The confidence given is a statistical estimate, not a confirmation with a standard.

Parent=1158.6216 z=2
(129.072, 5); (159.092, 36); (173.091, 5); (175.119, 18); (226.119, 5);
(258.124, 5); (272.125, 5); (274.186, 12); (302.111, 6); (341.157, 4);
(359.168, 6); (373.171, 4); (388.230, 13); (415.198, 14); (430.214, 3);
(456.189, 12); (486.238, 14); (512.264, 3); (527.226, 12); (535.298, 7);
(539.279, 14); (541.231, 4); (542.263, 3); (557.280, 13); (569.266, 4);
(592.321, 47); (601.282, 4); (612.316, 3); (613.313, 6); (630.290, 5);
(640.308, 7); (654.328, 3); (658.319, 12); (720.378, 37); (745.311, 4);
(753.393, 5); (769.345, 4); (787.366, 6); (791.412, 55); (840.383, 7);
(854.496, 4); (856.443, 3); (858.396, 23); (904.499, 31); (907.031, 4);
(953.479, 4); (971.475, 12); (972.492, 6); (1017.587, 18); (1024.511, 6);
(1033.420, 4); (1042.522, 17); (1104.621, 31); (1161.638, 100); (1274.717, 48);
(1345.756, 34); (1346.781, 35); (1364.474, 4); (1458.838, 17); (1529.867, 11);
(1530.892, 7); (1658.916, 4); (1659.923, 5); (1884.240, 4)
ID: LDWATAEALALGSLLAQGFNVR
Assignment confidence: almost certain
PTMs: none
Formula: C105H166N28O31
Calculated mass: 2315.2274 Da
Precursor mass error: +0.5 ppm
Protein match: 2-oxoadipate dehydrogenase complex component E1 (DHTKD1, Q96HY7)
Protein's organism: Homo sapiens
Observed mass: 2315.229 Da
Stretches of unproven order: L1-W3, T5-A6
Annotation:
W immonium: 159.092
internal-AT: 173.091
y1: 175.119
internal-WA: 258.124
internal-AEA: 272.125
y2: 274.186
internal-DW: 302.111
internal-WAT: 359.168
internal-ATAE: 373.171
y3: 388.230
b3: 415.198
b4: 486.238
y4: 535.298
b5-H2O: 569.266
y5: 592.321
b6-H2O: 640.308
b6: 658.319
y6: 720.378
b7-H2O: 769.345
b7: 787.366
y7: 791.412
b8-H2O: 840.383
b8: 858.396
y8: 904.499
b9-H2O: 953.479
b9: 971.475
y9: 1017.587
b10-H2O: 1024.511
b10: 1042.522
y10: 1104.621
y11: 1161.638
y12: 1274.717
y13: 1345.756
y14: 1458.838
y15: 1529.867
y16: 1658.916
y16 isotope: 1659.923

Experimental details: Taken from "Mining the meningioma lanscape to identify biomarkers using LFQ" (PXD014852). The sample was obtained from Homo sapiens. The sample: material: brain tumor tissue; clinical group: meningioma. Digestion of the proteins employed trypsin. Mass spectrometer: Q Exactive. Fragmentation method: HCD.